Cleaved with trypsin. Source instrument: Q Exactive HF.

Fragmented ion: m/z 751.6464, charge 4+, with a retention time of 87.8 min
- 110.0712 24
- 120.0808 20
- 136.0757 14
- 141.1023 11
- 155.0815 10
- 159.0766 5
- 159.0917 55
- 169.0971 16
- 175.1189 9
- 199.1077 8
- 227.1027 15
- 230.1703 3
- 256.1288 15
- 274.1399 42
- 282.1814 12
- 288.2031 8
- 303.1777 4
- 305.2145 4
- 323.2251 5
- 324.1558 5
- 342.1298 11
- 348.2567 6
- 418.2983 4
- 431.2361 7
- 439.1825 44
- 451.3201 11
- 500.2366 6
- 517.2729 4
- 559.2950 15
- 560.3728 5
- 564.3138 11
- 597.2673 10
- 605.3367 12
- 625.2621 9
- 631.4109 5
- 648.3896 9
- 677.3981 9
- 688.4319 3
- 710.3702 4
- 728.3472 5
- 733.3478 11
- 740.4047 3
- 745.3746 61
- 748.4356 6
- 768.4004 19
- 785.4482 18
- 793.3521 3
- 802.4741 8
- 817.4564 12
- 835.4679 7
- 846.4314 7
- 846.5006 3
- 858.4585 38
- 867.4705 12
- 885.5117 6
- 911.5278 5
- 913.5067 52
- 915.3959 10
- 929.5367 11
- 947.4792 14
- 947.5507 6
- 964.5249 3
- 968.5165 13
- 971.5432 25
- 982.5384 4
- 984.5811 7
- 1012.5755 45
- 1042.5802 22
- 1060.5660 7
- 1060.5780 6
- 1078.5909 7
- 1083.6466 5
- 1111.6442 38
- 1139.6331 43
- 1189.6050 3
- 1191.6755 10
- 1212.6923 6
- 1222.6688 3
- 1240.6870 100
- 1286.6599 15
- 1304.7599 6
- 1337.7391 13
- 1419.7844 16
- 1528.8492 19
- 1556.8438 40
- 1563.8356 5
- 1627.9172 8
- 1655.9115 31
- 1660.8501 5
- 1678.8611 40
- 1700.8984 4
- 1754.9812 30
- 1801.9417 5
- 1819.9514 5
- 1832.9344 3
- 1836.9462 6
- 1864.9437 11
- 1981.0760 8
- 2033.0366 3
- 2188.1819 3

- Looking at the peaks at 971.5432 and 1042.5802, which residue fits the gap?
  Observed difference: 71.0370. Matching residue: alanine (A). Residue mass: 71.0371.

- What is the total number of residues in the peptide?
  22 amino acid residues.

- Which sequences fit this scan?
  #1 [+304.2071]-LTEHQVVEPPEDWPALIWQQQR | 99%

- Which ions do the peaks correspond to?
  b8 1240.69; y5 745.37; immonium W 159.09; b5 913.51; b6 1012.58; int(PPED) 439.18; y9 1139.63; b12 1678.86; b7 1111.64; y6 858.46; y7 971.54; immonium H 110.07; y8 1042.58; b4 785.45; int(PA) 169.10; int(EP) 227.10; y4 559.30; b9 1337.74; int(PAL) 282.18; int(PED) 342.13; b13 1864.94; int(PA-CO) 141.10; y1 175.12; int(PPEDW) 625.26; b3 648.39; int(EP-CO) 199.11; a6 984.58; y3 431.24; a13 1836.95; a8 1212.69; a5 885.51; b12-H2O 1660.85; y5-NH3 728.35; b11 1563.84; int(EPP) 324.16; a7 1083.65; tag ion 305.21; b1 418.30; y2 303.18; b15 2033.04; b8-H2O 1222.67

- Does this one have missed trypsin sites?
  No missed sites.

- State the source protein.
  Enhancer of mRNA-decapping protein 4 (Edc4, Q3ZAV8), residues 944 to 965.

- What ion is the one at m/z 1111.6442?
  You are looking at b7 at m/z 1111.6442, which corresponds to the first 7 residues (LTEHQVV), charge 1+.

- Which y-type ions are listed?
  y1, y2, y3, y4, y5, y6, y7, y8 and y9.